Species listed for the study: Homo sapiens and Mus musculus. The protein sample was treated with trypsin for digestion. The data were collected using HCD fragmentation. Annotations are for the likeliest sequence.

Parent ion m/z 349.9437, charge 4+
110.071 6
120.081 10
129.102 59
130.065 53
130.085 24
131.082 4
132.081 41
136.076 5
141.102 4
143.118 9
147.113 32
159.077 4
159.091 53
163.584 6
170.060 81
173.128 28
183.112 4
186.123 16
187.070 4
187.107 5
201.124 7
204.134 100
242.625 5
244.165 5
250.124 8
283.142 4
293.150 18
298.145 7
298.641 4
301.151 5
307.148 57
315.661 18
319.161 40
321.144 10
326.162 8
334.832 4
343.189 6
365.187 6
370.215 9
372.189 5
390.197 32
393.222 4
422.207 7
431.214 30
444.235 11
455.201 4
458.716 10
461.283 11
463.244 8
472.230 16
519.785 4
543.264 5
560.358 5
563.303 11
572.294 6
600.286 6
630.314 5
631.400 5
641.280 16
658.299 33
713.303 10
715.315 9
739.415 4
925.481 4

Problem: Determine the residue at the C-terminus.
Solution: K, that is, lysine.

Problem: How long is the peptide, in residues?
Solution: A total of 13 residues.

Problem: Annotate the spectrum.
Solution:
  110.07 imm. H
  129.10 y(1)-H2O
  130.09 y(1)-NH3
  131.08 a(2)
  147.11 y(1)
  159.08 b(2)
  186.12 y(2)-H2O
  187.11 y(2)-NH3
  204.13 y(2)
  244.17 a(3)
  370.22 y(6)++
  463.24 y(8)++
  519.79 y(9)++
  563.30 y(10)++
  739.42 y(6)
  925.48 y(8)

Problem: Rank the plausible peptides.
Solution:
* ASLSLADHRELGK: very high, 99%